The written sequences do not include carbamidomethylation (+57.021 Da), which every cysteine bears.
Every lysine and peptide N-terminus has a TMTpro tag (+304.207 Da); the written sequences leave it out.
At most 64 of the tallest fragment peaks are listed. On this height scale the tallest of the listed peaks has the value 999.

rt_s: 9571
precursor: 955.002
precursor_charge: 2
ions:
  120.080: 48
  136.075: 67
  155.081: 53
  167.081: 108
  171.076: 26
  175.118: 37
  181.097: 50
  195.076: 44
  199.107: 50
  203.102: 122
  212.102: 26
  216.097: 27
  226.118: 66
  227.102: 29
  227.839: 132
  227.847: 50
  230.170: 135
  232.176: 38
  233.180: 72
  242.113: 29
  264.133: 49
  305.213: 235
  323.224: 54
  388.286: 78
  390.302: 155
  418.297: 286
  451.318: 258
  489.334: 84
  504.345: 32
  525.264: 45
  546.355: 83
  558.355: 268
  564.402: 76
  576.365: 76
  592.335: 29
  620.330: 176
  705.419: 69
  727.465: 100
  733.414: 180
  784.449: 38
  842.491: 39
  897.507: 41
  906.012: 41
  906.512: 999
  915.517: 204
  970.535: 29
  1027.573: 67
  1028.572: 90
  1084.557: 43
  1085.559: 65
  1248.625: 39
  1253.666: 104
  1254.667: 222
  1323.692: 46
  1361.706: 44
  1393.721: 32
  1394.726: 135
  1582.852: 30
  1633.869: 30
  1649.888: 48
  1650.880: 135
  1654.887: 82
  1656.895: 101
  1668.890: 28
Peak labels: Imm-Y (136.08); cleaved tag (305.21); a1 (390.30); b1 (418.30); y1 (451.32); b2 (489.33); b3-98 (558.36); y2 (564.40); y3 (727.47); b5-98 (784.45); y4 (842.49); precursor-98(2+) (906.01); y6 (1027.57); b8-98 (1084.56); y8 (1253.67); y10-98 (1393.72)
Call: IAS[Phospho]PEGQDYLK
ID confidence: very strong
Molecular formula: C70[13C]14H136N15[15N]4O28P
Monoisotopic mass: 1907.9891 Da
Intensity explained: 30%
Backbone bonds with an ion: 8 of 10
Organism: Homo sapiens

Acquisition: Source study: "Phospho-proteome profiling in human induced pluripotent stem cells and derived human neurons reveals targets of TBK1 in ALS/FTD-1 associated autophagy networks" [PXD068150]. Sample: Homo sapiens. Sample conditions: method: TMTpro 18-plex, Orbitrap HCD MS2. Digestion of the proteins employed trypsin. Which fragmentation method? HCD.